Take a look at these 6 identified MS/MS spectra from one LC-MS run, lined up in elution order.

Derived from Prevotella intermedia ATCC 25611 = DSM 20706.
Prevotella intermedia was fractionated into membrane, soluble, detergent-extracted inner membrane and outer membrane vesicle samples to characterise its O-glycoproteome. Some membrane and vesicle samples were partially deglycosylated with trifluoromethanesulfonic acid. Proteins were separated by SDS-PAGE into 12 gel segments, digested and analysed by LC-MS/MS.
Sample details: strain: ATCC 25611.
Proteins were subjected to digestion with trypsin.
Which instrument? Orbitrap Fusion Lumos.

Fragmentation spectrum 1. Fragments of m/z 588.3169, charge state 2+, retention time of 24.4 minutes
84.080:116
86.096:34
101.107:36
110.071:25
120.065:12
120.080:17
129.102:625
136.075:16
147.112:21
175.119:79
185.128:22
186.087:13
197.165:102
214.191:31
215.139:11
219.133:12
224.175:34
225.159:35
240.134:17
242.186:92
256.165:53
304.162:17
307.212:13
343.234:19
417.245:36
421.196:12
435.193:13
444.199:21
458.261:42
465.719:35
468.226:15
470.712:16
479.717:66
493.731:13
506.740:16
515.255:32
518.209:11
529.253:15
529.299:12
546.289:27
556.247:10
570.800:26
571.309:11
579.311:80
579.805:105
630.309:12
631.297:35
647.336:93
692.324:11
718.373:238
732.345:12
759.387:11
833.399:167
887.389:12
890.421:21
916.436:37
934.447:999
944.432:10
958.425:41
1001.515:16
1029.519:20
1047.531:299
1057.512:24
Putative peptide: KITDATEIER [99%]
Calculated monoisotopic mass: 1174.6194 Da
Intensity explained: 65%
Peak labels:
* 84.080 = immonium K-NH3
* 86.096 = immonium L/I
* 101.107 = a1
* 175.119 = y1
* 214.191 = a2
* 215.139 = IT internal
* 224.175 = b2-H2O
* 225.159 = b2-NH3
* 242.186 = b2
* 304.162 = y2
* 343.234 = b3
* 417.245 = y3
* 458.261 = b4
* 529.299 = b5
* 546.289 = y4
* 579.311 = prec-H2O++
* 579.805 = prec-NH3++
* 630.309 = y5-NH3
* 647.336 = y5
* 718.373 = y6
* 759.387 = b7
* 833.399 = y7
* 916.436 = y8-H2O
* 934.447 = y8
* 1001.515 = b9
* 1029.519 = y9-H2O
* 1047.531 = y9

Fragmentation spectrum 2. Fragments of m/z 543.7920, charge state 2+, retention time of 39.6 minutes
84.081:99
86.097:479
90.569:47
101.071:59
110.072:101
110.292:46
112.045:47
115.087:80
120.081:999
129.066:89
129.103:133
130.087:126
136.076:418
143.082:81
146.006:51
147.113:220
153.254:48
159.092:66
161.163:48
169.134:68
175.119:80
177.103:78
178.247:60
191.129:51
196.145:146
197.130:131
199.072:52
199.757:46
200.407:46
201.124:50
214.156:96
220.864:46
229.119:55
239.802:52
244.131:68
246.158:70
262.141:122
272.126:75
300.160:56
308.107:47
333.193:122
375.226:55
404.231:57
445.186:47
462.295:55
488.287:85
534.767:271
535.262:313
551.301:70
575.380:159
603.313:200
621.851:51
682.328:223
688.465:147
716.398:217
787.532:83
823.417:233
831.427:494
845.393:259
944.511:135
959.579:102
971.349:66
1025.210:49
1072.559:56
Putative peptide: AAIDLDLEAR [99%]
Calculated monoisotopic mass: 1085.5717 Da
Intensity explained: 26%
Protein: Isoleucine--tRNA ligase (ileS, A0A2D3LMC6)
Peak labels:
* 86.097 = immonium L/I
* 115.087 = a2
* 143.082 = b2
* 175.119 = y1
* 246.158 = y2
* 488.287 = y4
* 603.313 = y5
* 716.398 = y6
* 823.417 = b8-H2O
* 831.427 = y7
* 944.511 = y8

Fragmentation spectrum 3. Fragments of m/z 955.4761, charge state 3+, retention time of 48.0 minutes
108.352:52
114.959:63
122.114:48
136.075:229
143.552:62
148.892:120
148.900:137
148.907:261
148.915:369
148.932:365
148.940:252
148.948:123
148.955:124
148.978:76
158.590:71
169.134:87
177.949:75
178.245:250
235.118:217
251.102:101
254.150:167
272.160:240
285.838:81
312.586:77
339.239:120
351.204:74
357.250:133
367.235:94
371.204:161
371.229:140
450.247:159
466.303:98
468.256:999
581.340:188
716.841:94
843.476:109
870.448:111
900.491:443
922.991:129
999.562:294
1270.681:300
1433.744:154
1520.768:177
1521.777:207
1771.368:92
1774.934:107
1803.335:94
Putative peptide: IGTLVGEEAGGM(ox)NVSYGDVVGYVLPHSK [90%]
Calculated monoisotopic mass: 2863.4062 Da
Intensity explained: 56%
Peak labels:
* 136.075 = immonium Y
* 235.118 = PH internal
* 251.102 = SY internal
* 254.150 = b3-H2O
* 272.160 = b3
* 367.235 = b4-H2O
* 371.204 = y3
* 371.229 = GTLV internal
* 450.247 = y4-H2O
* 466.303 = b5-H2O
* 468.256 = y4
* 581.340 = y5
* 843.476 = y7
* 870.448 = b9
* 900.491 = y8
* 999.562 = y9
* 1270.681 = y12
* 1433.744 = y13
* 1520.768 = y14
* 1521.777 = y14 iso1

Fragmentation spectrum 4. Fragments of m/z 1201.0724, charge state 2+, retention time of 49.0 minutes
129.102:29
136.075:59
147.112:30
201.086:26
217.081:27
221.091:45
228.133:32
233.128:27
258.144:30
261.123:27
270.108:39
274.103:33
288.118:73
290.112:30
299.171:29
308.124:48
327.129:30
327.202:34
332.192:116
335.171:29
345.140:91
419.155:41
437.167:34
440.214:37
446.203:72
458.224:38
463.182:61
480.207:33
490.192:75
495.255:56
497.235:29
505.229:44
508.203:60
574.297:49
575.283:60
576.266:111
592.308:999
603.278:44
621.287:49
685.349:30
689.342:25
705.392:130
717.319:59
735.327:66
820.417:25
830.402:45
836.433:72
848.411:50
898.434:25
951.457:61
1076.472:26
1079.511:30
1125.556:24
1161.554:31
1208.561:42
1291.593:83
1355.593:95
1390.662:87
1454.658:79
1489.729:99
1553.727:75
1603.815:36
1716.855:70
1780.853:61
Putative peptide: YGSEALGGIVVM(ox)EQDMLPYGQK [99%]
Calculated monoisotopic mass: 2400.1341 Da
Intensity explained: 85%
Peak labels:
* 129.102 = y1-H2O
* 136.075 = immonium Y
* 147.112 = y1
* 201.086 = EA internal
* 217.081 = SE internal
* 221.091 = b2
* 228.133 = LGG internal
* 233.128 = PY-CO internal
* 258.144 = y2-NH3
* 261.123 = PY internal
* 270.108 = SEA-H2O internal
* 274.103 = GSE internal
* 288.118 = SEA internal
* 290.112 = b3-H2O
* 299.171 = ALGG internal
* 308.124 = b3
* 327.202 = GGIV internal
* 332.192 = y3
* 345.140 = GSEA internal
* 419.155 = b4-H2O
* 437.167 = b4
* 446.203 = PYGQ internal
* 480.207 = a5
* 490.192 = b5-H2O
* 495.255 = y4
* 508.203 = b5
* 575.283 = y5-NH3
* 592.308 = y5
* 603.278 = b6-H2O
* 621.287 = b6
* 705.392 = y6
* 717.319 = b8-H2O
* 735.327 = b8
* 820.417 = a9
* 830.402 = b9-H2O
* 836.433 = y7
* 848.411 = b9
* 951.457 = y8
* 1079.511 = y9
* 1208.561 = y10
* 1291.593 = y11-CH4SO
* 1355.593 = y11
* 1390.662 = y12-CH4SO
* 1454.658 = y12
* 1489.729 = y13-CH4SO
* 1553.727 = y13
* 1716.855 = y16-CH4SO
* 1780.853 = y16

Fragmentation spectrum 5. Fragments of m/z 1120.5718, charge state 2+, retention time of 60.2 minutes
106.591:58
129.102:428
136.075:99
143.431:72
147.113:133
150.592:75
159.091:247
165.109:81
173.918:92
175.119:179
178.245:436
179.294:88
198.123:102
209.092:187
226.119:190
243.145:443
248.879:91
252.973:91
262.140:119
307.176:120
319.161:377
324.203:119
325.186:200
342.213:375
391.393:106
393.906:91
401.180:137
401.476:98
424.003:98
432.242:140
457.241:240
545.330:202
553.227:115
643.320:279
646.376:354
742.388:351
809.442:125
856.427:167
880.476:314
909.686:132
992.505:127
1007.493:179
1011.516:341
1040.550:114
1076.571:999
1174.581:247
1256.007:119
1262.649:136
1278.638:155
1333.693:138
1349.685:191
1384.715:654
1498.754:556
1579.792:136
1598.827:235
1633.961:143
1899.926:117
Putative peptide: NKVDWVNPLYMAYTLLGDK [99%]
Calculated monoisotopic mass: 2239.1347 Da
Intensity explained: 57%
Peak labels:
* 129.102 = y1-H2O
* 136.075 = immonium Y
* 147.113 = y1
* 159.091 = immonium W
* 226.119 = b2-NH3
* 243.145 = b2
* 262.140 = y2
* 319.161 = y3
* 324.203 = b3-H2O
* 325.186 = b3-NH3
* 342.213 = b3
* 401.180 = VDW internal
* 432.242 = y4
* 457.241 = b4
* 545.330 = y5
* 643.320 = b5
* 646.376 = y6
* 742.388 = b6
* 809.442 = y7
* 856.427 = b7
* 880.476 = y8
* 1011.516 = y9
* 1174.581 = y10
* 1384.715 = y12
* 1498.754 = y13

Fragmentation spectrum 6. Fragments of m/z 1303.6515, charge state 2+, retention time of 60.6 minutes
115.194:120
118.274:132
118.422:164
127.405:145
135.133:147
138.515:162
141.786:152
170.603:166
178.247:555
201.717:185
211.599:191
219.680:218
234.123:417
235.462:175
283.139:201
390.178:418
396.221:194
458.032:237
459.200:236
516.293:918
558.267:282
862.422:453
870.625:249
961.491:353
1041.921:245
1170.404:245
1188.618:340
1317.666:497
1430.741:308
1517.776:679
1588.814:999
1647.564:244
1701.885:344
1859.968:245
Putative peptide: NFQSVGNGTIASIENIVSC(cam)VPFPR [90%]
Calculated monoisotopic mass: 2605.2959 Da
Intensity explained: 61%
Peak labels:
* 234.123 = a2
* 390.178 = b3
* 459.200 = b4-H2O
* 516.293 = y4
* 558.267 = b5-H2O
* 862.422 = y7
* 961.491 = y8
* 1188.618 = y10
* 1317.666 = y11
* 1430.741 = y12
* 1517.776 = y13
* 1588.814 = y14
* 1701.885 = y15
* 1859.968 = y17